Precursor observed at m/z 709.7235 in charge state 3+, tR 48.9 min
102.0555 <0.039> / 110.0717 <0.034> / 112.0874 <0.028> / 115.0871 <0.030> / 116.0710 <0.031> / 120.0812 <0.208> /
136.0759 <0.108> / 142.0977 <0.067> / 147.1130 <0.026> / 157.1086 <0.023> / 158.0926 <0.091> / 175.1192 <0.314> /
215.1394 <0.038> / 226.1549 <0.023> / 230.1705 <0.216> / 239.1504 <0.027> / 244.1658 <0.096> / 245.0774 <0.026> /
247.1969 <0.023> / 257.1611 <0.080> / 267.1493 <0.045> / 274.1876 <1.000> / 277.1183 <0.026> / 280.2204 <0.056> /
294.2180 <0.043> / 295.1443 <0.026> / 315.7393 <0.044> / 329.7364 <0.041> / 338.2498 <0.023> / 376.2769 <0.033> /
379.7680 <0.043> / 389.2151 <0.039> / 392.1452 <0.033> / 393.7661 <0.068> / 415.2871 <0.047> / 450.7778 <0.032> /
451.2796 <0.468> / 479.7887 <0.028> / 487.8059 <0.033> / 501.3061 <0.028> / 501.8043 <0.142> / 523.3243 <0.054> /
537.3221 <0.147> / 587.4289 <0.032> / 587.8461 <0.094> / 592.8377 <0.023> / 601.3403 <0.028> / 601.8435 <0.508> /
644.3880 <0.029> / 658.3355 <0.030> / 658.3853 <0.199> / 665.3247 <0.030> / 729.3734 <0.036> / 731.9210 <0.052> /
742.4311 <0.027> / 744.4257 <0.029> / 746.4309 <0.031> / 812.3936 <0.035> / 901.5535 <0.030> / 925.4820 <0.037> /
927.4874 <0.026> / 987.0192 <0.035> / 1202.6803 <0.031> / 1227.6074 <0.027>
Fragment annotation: {"y(1) +R": 175.1192, "y(2) +V": 274.1876, "y(3) +D": 389.2151, "y(5) +FE": 665.3247, "y(6) +F": 812.3936, "y(7) +L": 925.4820, "b(1) +(+229.16)-K(+229.16)": 587.4289, "b(1) 2+": 294.2180, "b(2) 2+ +A": 329.7364, "b(3) 2+ +Q": 393.7661, "b(4) +D": 901.5535, "b(4) 2+": 451.2796, "b(5) 2+ +T": 501.8043, "b(6) 2+ +A": 537.3221, "b(7) +E": 1202.6803, "b(7) 2+": 601.8435, "b(8) 2+ +L": 658.3853, "b(9) 2+ +F": 731.9210, "b(12) 2+ +FED": 927.4874, "y(1)-H2O": 157.1086, "y(1)-NH3": 158.0926, "y(2)-NH3": 257.1611, "b(7)-H2O 2+": 592.8377, "int(ED)": 245.0774, "int(FF-CO)": 267.1493, "int(FE)": 277.1183, "int(FF)": 295.1443, "int(FED)": 392.1452, "E immonium": 102.0555, "R-NH3 immonium": 112.0874, "F immonium": 120.0812, "intact tag": 230.1705}
Plausible peptides:
1. (+229.16)-K(+229.16)AQDTAELFFEDVR (99%)
Modified residues: a TMT 6/10/11-plex tag on the N-terminus and a TMT 6/10/11-plex tag on K1
Molecular formula: C90[13C]8H153N21[15N]2O29
Calculated monoisotopic mass: 2126.1414 Da
Precursor error: +3.4 ppm
Share of listed intensity explained: 76%
Cleavages seen: 12 of 13
Protein: Long-chain specific acyl-CoA dehydrogenase, mitochondrial (Acadl, P51174)
Residues: 254-267
Species: Mus musculus
Observed mass: 2126.149 Da
Stretches of unproven order: F10-E11

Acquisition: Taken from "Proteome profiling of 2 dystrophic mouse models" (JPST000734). Sample: Mus musculus. Experimental condition: strain: C57BL/6 background; material: tibialis anterior muscle; health: mixed: healthy and Duchenne muscular dystrophy models; time: 80 weeks of age; multiplexed genotypes: wild type, mdx, mdx52 (3 mice each); fraction: IEF fraction 39. The digesting enzyme was trypsin. Instrument = Q Exactive; fragmentation = HCD.